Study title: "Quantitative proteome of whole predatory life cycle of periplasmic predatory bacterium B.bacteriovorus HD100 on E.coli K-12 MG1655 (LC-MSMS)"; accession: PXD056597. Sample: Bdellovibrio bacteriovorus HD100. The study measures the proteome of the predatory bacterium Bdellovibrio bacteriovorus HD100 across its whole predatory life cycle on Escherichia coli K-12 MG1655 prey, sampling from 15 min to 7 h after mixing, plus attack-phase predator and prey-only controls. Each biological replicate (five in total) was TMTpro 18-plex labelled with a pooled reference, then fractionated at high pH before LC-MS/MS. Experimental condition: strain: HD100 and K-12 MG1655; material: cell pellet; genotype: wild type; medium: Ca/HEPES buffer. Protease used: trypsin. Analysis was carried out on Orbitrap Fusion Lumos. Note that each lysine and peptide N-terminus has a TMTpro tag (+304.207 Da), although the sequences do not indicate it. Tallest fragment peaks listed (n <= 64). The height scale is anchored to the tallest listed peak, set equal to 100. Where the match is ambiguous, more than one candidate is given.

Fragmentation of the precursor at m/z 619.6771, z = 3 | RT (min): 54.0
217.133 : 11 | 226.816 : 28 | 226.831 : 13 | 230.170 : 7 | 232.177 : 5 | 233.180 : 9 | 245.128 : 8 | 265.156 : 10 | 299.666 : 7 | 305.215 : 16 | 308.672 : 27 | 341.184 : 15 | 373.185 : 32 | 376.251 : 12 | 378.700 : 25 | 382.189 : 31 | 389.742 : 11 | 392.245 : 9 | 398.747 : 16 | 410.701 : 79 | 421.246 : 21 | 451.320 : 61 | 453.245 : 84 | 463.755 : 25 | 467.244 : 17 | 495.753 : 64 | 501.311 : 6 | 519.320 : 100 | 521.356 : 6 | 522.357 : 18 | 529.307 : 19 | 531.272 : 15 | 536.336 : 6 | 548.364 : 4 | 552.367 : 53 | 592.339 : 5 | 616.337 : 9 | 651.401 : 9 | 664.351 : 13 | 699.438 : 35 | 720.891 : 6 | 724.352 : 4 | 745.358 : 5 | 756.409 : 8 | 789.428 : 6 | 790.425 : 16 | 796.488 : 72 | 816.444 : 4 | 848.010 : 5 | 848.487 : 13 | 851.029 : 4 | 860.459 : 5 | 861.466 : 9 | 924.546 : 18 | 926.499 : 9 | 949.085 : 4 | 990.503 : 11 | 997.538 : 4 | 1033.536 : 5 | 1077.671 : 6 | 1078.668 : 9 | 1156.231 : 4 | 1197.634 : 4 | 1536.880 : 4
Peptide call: SHSM[Oxidation]GIGAPFTK
How sure: confident
Monoisotopic mass: 1856.0111 Da; Mass error: -0.9 ppm; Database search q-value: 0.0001; Protein: Histidine ammonia-lyase (hutH, Q6MJM1); Stretches of unproven order: none
Assignments: 217.133: internal PF-CO | 245.128: internal PF | 265.156: b2++ | 299.666: b3-H2O++ | 305.215: intact tag | 308.672: b3++ | 373.185: b4-H2O++ | 382.189: b4++ | 389.742: y4-H2O++ | 392.245: b1+ | 398.747: y4++ | 410.701: b5++ | 451.320: y1+ | 467.244: b6++ | 495.753: b7++ | 501.311: a2+ | 519.320: y7++ | 529.307: b2+ | 531.272: b8++ | 552.367: y2+ | 616.337: b3+ | 699.438: y3+ | 745.358: b4-H2O+ | 796.488: y4+ | 924.546: y6+ | 926.499: b7-CH4SO+ | 990.503: b7+ | 997.538: b8-CH4SO+